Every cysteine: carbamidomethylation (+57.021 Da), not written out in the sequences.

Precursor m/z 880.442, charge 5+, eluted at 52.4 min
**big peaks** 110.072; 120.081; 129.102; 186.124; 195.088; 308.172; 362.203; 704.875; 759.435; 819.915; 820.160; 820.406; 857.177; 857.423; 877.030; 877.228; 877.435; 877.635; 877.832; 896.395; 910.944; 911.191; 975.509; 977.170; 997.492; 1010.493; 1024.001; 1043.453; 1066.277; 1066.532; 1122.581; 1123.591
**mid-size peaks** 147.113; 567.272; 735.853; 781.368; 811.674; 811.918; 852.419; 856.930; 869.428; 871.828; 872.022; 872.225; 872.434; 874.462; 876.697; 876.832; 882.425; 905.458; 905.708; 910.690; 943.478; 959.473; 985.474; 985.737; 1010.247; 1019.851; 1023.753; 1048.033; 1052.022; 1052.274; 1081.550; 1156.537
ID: HGICVVDDFLGKETGQQIGDEVRALHDTGKFTDGQLVSQK (probable)
Modifications: only the fixed ones | Formula: C189H301N55O64S | Monoisotopic mass: 4397.1710 Da | Intensity explained: 54% | Residues whose order the peaks leave open: H1-G2, C4-V5, V6-D7, G11-K12, T14-D27, T28-K30, G34-V37, S38-Q39
Ions assigned:
110.072  immonium H
120.081  immonium F
129.102  y1-H2O
147.113  y1
195.088  b2
308.172  b3
362.203  y3
567.272  b5
704.875  y13²⁺
735.853  b13²⁺
759.435  y7
781.368  b7
874.462  y8
876.832  prec-H2O⁵⁺
877.030  prec-NH3⁵⁺
877.228  prec-NH3⁵⁺ isotope
877.435  prec-NH3⁵⁺ 2nd isotope
877.635  prec-NH3⁵⁺ 3rd isotope
896.395  b8
975.509  y9
997.492  b27³⁺
1019.851  y28³⁺
1043.453  b9
1081.550  y30³⁺
1122.581  y10
1123.591  y10 isotope
1156.537  b10

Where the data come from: The analysed material came from Homo sapiens. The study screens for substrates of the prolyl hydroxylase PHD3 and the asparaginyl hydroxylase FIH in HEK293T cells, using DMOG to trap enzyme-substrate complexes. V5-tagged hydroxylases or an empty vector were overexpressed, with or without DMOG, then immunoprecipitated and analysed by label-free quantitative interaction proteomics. Sample details: strain: HEK293T; medium: DMEM with 10% fetal calf serum and 2 mM glutamine; method: Q Exactive, HCD, label-free. Protein digestion was performed with trypsin. Fragmentation was done with HCD.